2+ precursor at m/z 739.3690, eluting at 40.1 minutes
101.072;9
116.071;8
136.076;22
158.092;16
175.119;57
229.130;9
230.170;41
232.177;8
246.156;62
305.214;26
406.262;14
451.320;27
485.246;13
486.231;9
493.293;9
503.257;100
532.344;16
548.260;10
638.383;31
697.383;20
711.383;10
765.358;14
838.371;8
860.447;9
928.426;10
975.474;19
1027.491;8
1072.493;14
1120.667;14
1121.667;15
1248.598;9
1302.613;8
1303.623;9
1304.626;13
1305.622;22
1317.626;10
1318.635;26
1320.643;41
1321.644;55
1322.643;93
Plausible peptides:
1. [+304.2071]-TSFGYDQEAR	99%
PTMs: a TMTpro tag on the N-terminus
Calculated monoisotopic mass: 1476.7170 Da
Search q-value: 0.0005
Measured neutral mass: 1476.723 Da
Order taken from the database: Q7-E8
Assignments:
101.072;9 immonium Q
116.071;8 n/a
136.076;22 immonium Y
158.092;16 y1-NH3
175.119;57 y1
229.130;9 y2-NH3
230.170;41 n/a
232.177;8 n/a
246.156;62 y2
305.214;26 tag ion
406.262;14 b1
451.320;27 n/a
485.246;13 y4-H2O
486.231;9 y4-NH3
493.293;9 b2
503.257;100 y4
532.344;16 n/a
548.260;10 n/a
638.383;31 n/a
697.383;20 b4
711.383;10 n/a
765.358;14 n/a
838.371;8 y7
860.447;9 b5
928.426;10 n/a
975.474;19 b6
1027.491;8 n/a
1072.493;14 n/a
1120.667;14 n/a
1121.667;15 n/a
1248.598;9 n/a
1302.613;8 n/a
1303.623;9 b9
1304.626;13 b9 isotope
1305.622;22 n/a
1317.626;10 n/a
1318.635;26 n/a
1320.643;41 n/a
1321.644;55 n/a
1322.643;93 n/a

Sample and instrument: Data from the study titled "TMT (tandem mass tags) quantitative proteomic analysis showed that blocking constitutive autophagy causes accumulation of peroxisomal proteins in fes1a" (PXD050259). Derived from Arabidopsis thaliana. The protein sample was treated with trypsin for digestion. How were the spectra acquired? On Q Exactive HF, using HCD.